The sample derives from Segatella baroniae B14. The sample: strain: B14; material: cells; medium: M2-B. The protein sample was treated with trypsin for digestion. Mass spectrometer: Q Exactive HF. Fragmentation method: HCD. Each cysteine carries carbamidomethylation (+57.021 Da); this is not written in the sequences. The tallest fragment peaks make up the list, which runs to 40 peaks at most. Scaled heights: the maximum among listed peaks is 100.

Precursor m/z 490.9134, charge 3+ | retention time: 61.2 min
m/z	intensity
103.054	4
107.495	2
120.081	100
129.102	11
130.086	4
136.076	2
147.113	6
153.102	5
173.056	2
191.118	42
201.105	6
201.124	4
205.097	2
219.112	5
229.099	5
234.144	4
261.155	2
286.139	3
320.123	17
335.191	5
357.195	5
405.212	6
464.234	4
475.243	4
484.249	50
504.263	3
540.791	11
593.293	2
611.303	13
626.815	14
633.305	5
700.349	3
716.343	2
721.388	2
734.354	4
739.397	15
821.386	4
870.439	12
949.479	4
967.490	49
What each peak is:
147.11 → y1
234.14 → y2
335.19 → y3
464.23 → y4
611.30 → y5
739.40 → y6
870.44 → y7
967.49 → y8
484.25 → y8^2
540.79 → y9^2
626.82 → y11^2
700.35 → y12^2
219.11 → b2
129.10 → y1-18
130.09 → y1-17
593.29 → y5-18
721.39 → y6-18
949.48 → y8-18
475.24 → y8-18^2
191.12 → a2
173.06 → int(GD)
201.11 → int(PM-28)
205.10 → int(FG)
229.10 → int(PM)
286.14 → int(GDI)
320.12 → int(FGD)
357.20 → int(PMK)
405.21 → int(KFE)
504.26 → int(PMKF)
633.31 → int(PMKFE)
734.35 → int(PMKFET)
120.08 → immonium F
Likeliest peptide: AFGDIPMKFETSK
Assignment confidence: almost certain
Mods: none | Matched intensity: 94% | Cleavages seen: 11 of 12 | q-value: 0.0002 | Species: Segatella baroniae | Observed mass: 1469.718 Da | Residues whose order the peaks leave open: G3-D4